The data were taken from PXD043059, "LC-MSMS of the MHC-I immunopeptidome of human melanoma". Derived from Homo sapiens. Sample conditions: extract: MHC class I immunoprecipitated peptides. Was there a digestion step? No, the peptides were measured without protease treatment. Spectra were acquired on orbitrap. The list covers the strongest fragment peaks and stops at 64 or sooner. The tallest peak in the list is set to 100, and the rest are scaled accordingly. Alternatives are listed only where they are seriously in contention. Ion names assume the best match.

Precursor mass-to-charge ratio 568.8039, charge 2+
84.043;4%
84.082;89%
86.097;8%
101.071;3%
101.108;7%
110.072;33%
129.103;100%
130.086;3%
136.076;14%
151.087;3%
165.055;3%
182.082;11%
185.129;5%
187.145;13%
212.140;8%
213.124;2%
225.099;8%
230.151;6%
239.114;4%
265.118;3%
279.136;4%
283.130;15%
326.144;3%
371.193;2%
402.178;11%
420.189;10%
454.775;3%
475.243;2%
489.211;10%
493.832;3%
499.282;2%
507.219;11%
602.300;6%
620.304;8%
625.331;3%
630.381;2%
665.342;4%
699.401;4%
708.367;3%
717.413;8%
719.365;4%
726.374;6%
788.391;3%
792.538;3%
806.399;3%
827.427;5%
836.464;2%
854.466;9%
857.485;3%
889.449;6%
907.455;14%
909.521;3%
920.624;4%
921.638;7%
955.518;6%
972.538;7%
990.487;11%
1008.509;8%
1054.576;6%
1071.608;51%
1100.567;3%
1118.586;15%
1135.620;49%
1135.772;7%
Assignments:
84.082,imm(K-NH3)
110.072,imm(H)
283.130,y(2)
136.076,imm(Y)
907.455,y(8)
507.219,y(4)
182.082,y(1)
990.487,y(9)-H2O
402.178,y(3)-H2O
489.211,y(4)-H2O
420.189,y(3)
854.466,b(8)
1008.509,y(9)
86.097,imm(L/I)
212.140,b(2)-H2O
717.413,b(7)
620.304,y(5)
101.108,a(1)
230.151,b(2)
889.449,y(8)-H2O
955.518,b(9)
602.300,y(5)-H2O
699.401,b(7)-H2O
719.365,y(6)
806.399,y(7)
326.144,int. SHT
788.391,y(7)-H2O
265.118,y(2)-H2O
630.381,b(6)
499.282,b(5)-H2O
836.464,b(8)-H2O
213.124,b(2)-NH3
Best hit: KTTSVISHTY - 99%
Mods: none
Error: +5.2 ppm
Cleavages seen: 9 of 9
Protein: Inactive tyrosine-protein kinase PEAK1 (PEAK1, Q9H792)
Taxon: Homo sapiens
Precursor neutral mass: 1135.593 Da
Order taken from the database: none